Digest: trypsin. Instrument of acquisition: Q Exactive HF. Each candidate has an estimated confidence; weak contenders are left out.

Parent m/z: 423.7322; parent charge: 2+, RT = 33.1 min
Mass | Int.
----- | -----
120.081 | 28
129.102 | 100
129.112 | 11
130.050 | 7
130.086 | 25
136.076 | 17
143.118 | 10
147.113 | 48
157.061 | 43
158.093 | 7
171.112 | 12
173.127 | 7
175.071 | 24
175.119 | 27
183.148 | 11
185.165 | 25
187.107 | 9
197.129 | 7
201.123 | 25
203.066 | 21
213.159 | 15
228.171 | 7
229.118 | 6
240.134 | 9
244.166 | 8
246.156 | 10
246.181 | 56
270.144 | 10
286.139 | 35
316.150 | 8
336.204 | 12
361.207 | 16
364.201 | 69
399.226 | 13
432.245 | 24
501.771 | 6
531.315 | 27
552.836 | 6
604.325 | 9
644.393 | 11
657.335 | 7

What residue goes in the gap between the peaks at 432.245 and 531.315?
Delta = 99.070; match: valine (V) (residue mass 99.068).

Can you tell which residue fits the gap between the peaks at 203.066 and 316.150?
Difference 113.084, in line with leucine or isoleucine (L/I) (residue mass 113.084).

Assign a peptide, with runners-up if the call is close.
SDLVADVK - 0.99

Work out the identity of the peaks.
147.113 [y1]; 246.181 [y2]; 361.207 [y3]; 432.245 [y4]; 531.315 [y5]; 644.393 [y6]; 203.066 [b2]; 316.150 [b3]; 129.102 [y1-H2O]; 130.086 [y1-NH3]; 228.171 [y2-H2O]; 175.071 [a2]; 286.139 [internal VAD]; 399.226 [internal DLVA]